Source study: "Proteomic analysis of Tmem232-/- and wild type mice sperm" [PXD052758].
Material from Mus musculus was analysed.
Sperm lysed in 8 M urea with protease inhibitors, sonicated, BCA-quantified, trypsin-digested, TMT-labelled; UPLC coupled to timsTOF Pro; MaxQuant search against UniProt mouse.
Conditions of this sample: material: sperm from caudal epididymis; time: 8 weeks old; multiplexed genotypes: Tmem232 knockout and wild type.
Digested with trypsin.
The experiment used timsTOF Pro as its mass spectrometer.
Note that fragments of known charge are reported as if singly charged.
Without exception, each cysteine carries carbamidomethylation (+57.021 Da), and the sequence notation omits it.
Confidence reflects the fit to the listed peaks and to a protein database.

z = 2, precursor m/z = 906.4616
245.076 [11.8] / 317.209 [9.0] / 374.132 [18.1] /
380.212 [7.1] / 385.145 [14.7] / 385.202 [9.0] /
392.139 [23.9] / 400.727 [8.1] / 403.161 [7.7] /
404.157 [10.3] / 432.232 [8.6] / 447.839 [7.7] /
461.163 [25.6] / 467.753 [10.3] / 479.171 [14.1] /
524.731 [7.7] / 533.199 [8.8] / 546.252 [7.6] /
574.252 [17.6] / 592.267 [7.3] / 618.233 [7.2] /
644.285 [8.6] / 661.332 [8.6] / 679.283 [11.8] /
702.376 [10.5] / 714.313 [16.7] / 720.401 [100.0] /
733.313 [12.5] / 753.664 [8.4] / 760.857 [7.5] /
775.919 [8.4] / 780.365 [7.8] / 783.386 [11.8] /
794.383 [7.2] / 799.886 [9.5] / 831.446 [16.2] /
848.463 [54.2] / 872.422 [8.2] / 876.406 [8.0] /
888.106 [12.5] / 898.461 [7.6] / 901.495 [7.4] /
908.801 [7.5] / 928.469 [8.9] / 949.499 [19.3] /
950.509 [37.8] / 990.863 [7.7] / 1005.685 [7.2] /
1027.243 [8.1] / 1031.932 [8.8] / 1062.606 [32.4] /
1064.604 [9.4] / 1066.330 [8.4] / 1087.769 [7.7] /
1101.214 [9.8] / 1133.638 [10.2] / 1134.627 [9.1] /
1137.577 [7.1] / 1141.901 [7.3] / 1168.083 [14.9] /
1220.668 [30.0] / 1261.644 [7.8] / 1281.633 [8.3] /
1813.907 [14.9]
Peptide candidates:
1. DEFSLSALTQPTFLSR - 99%
Chemical formula: C81H126N20O27
Share of listed intensity explained: 47%
Backbone bonds with an ion: 9 of 15
Organism: Mus musculus
Marked peaks: 245.076 = b2; 374.132 = b3-H2O; 392.139 = b3; 461.163 = b4-H2O; 479.171 = b4; 574.252 = b5-H2O; 592.267 = b5; 679.283 = b6; 702.376 = y13-NH3 2+; 720.401 = y6; 775.919 = y14-NH3 2+; 831.446 = y7-NH3; 848.463 = y7; 949.499 = y8; 1062.606 = y9; 1133.638 = y10; 1220.668 = y11